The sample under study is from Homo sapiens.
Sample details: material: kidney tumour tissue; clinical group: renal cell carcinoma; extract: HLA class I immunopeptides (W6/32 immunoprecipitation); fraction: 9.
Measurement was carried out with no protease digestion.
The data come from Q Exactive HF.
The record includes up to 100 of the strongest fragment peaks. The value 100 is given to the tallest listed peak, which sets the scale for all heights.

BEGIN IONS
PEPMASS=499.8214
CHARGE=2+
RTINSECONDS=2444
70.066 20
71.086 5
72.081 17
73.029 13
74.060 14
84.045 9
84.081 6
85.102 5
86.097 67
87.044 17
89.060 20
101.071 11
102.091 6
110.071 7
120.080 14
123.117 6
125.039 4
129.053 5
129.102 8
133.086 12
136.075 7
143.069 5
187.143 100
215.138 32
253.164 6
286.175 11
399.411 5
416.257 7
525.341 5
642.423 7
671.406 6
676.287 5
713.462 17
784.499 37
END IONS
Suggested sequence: TLAAIIRQL (prob. 98%)
Calculated mass: 997.6284 Da | Mass error: -0.2 ppm | Bond coverage: 4 of 8 | Organism: Homo sapiens | Measured neutral mass: 997.628 Da | Order not shown by the fragments: T1-L2, R7-L9
Explained peaks:
187.14 → a2
86.10 → L/I immonium
784.50 → y7
215.14 → b2
713.46 → y6
74.06 → a1
286.18 → b3
101.07 → Q immonium
84.05 → Q-NH3 immonium
642.42 → y5
416.26 → y3